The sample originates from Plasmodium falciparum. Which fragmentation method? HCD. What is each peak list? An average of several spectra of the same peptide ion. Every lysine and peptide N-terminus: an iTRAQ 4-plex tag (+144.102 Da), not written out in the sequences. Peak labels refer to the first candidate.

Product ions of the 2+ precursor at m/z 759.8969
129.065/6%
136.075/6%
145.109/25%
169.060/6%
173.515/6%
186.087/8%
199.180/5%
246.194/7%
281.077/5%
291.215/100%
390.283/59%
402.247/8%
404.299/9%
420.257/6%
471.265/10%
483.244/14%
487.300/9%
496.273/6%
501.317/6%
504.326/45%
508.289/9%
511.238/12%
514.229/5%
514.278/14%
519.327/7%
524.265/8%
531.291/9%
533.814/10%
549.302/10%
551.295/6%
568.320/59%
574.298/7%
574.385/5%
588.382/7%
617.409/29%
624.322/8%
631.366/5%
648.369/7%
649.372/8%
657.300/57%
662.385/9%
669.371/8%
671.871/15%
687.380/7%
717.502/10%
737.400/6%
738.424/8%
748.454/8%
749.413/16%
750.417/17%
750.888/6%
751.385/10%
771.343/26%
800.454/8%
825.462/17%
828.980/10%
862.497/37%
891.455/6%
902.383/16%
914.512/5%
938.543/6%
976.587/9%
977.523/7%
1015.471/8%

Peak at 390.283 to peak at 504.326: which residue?
Measured gap 114.043 versus residue mass 114.043: a match to asparagine (N).

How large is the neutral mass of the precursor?
1517.779 Da, i.e. (m/z − 1.00728) × 2.

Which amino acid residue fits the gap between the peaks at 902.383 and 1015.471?
A difference of 113.088 is observed; it matches leucine or isoleucine (L/I), residue mass 113.084.

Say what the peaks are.
m/z 136.075: Y immonium
m/z 145.109: cleaved tag
m/z 291.215: y(1)
m/z 390.283: y(2)
m/z 487.300: y(3)-17
m/z 504.326: y(3)
m/z 514.278: a(3)
m/z 524.265: b(3)-18
m/z 617.409: y(4)
m/z 657.300: b(4)
m/z 748.454: y(5)
m/z 750.888: parent-18^2
m/z 751.385: parent-17^2
m/z 771.343: b(5)
m/z 862.497: y(6)
m/z 902.383: b(6)
m/z 977.523: y(7)
m/z 1015.471: b(7)

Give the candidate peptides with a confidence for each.
  FSYDNMLNVK 99%

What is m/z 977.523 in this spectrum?
The peak at m/z 977.523 belongs to y(7), i.e. the last 7 residues (DNMLNVK), charge 1+.

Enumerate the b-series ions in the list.
b4, b5, b6 and b7.